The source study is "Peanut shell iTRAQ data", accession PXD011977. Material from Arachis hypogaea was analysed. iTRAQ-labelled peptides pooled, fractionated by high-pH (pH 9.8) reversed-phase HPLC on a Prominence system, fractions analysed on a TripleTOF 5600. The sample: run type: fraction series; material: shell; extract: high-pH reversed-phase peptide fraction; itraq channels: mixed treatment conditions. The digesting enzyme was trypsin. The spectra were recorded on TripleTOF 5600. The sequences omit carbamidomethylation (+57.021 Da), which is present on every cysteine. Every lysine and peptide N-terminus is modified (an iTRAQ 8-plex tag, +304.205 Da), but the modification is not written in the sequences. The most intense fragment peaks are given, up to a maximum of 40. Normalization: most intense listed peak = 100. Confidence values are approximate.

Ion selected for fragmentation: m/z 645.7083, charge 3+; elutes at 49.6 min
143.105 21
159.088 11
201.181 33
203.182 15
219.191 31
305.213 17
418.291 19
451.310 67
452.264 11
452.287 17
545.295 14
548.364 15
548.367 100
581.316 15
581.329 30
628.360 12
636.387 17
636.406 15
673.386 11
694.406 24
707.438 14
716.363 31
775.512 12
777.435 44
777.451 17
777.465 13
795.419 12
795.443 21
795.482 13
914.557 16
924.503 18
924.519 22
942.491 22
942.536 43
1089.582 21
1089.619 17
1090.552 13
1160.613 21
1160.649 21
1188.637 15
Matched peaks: y2 at 548.367, y1 at 451.310, b5 at 942.536, b2 at 581.329, b3 at 694.406, b5-H2O at 924.519, b6 at 1089.582, b7 at 1160.613, b4 at 795.443, b1 at 452.287, tag ion at 305.213, b4-H2O at 777.451, y4 at 775.512
ID: FELTFFALNPK
ID confidence: very strong, 99%
Mods: only the fixed ones
Precursor mass error: -5.0 ppm
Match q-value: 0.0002
Observed mass: 1934.103 Da